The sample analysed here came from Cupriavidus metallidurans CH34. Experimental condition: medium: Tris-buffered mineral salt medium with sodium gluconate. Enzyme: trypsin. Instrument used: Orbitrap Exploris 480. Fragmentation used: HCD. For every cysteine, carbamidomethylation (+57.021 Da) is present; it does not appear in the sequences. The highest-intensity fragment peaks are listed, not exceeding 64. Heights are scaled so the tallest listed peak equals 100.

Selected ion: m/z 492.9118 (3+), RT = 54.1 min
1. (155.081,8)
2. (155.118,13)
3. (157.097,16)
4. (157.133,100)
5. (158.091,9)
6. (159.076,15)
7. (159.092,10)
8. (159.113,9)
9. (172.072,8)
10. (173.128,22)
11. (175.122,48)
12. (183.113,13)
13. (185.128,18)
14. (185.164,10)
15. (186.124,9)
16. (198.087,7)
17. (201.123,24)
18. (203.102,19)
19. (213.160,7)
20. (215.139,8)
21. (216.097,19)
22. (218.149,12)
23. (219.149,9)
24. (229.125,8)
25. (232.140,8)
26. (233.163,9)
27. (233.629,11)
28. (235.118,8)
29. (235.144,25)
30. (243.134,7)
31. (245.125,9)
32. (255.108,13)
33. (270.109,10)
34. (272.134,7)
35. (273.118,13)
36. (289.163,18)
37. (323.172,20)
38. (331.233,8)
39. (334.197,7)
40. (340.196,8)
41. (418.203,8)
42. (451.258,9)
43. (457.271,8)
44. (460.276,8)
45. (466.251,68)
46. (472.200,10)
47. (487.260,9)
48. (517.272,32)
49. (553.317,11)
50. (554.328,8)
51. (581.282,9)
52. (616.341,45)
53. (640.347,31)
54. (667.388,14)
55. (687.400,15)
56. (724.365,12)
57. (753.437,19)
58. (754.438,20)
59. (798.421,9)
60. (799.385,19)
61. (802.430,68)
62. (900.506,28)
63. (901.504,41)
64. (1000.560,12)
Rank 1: VYNTSLAFDPHGR
Match probability: 90%
Formula: C66H97N19O20; Monoisotopic mass: 1475.7157 Da; Precursor mass error: -1.5 ppm; Intensity explained: 18%; Species: Cupriavidus metallidurans; Order not shown by the fragments: V1-L6, A7-F8, P10-H11
Assigned peaks: y1 175.122 | y2 232.140 | y4 466.251 | y4²⁺ 233.629 | y5 581.282 | y7 799.385 | y1-NH3 158.091 | b2-H2O 245.125 | a2 235.144